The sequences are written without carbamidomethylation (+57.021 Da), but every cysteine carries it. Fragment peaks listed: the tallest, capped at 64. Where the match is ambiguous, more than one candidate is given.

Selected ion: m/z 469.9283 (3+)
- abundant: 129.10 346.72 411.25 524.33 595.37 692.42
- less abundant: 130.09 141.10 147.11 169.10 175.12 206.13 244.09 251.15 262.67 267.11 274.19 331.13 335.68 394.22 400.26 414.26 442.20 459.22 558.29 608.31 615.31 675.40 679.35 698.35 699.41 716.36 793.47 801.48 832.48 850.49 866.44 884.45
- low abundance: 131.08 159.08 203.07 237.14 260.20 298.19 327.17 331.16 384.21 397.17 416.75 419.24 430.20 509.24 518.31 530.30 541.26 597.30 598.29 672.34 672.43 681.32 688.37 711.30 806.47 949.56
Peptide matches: {"KSDQVGTPAIHVR": 0.99}
Modifications: none
Calculated mass: 1406.7630 Da
Error: +0.0 ppm
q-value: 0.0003
Organism: Kuenenia stuttgartiensis
Measured neutral mass: 1406.763 Da
Order not fixed by the main ion series: K1-D3
Interpreted peaks: 131.08: int. GT-CO, 141.10: int. PA-CO, 159.08: int. GT, 169.10: int. PA, 175.12: y1, 203.07: int. SD, 206.13: y3(2+), 237.14: int. HV, 244.09: int. DQ, 251.15: int. IH, 262.67: y4(2+), 274.19: y2, 298.19: y5(2+), 327.17: int. GTPA, 331.13: int. SDQ, 331.16: b3, 346.72: y6(2+), 394.22: y3-NH3, 411.25: y3, 416.75: y8-H2O(2+), 419.24: int. PAIH, 430.20: int. SDQV, 442.20: b4-NH3, 459.22: b4, 518.31: int. PAIHV, 524.33: y4, 530.30: a5, 541.26: b5-NH3, 558.29: b5, 595.37: y5, 597.30: b6-H2O, 598.29: b6-NH3, 615.31: b6, 675.40: y6-NH3, 688.37: a7, 692.42: y6, 698.35: b7-H2O, 716.36: b7, 793.47: y7, 832.48: y8-H2O, 850.49: y8, 866.44: b9-H2O, 884.45: b9, 949.56: y9

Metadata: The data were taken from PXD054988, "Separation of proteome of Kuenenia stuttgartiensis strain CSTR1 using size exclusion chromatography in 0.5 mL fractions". This one is from Candidatus Kuenenia stuttgartensis. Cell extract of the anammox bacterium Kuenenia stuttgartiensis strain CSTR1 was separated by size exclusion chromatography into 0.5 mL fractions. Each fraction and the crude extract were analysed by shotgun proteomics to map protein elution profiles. Sample details: run type: fraction series; strain: CSTR1; material: cell extract; extract: size exclusion fraction F3 (0.5 mL); fraction: F3. Protease used: trypsin. Instrument used: Orbitrap Fusion. Fragmentation used: HCD.